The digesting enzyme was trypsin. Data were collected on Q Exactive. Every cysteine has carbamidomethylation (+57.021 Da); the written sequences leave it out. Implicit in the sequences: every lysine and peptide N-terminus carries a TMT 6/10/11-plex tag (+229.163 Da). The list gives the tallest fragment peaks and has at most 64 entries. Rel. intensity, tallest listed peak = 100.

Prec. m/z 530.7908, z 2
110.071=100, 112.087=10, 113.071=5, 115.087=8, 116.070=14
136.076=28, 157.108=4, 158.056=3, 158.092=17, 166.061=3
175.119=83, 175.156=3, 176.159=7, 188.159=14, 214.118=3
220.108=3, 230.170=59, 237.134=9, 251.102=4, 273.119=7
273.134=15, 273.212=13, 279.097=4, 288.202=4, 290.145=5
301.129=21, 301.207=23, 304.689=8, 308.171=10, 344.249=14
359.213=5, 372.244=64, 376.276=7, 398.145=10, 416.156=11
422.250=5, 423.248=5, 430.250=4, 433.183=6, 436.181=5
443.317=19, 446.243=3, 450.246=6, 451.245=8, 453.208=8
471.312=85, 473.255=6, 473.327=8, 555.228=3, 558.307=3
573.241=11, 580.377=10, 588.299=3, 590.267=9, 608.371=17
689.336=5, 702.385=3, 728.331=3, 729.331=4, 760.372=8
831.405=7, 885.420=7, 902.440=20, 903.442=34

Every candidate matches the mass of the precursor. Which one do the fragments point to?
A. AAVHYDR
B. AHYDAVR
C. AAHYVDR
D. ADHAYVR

Chosen: A (AAVHYDR). Tally of matched b and y ions: 11 for A, 3 for B, 6 for C and 3 for D.

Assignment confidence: firm, 99%
Identified fragments:
m/z 110.07: imm(H)
m/z 112.09: imm(R-NH3)
m/z 136.08: imm(Y)
m/z 157.11: y1-H2O
m/z 158.09: y1-NH3
m/z 175.12: y1
m/z 230.17: cleaved tag
m/z 237.13: VH internal
m/z 251.10: YD-CO internal
m/z 273.12: y2-NH3
m/z 273.13: HY-CO internal
m/z 273.21: a1
m/z 279.10: YD internal
m/z 290.15: y2
m/z 301.13: HY internal
m/z 301.21: b1
m/z 304.69: b4²⁺
m/z 308.17: AVH internal
m/z 344.25: a2
m/z 372.24: b2
m/z 416.16: HYD internal
m/z 436.18: y3-NH3
m/z 443.32: a3
m/z 453.21: y3
m/z 471.31: b3
m/z 573.24: y4-NH3
m/z 580.38: a4
m/z 590.27: y4
m/z 608.37: b4
m/z 689.34: y5
m/z 760.37: y6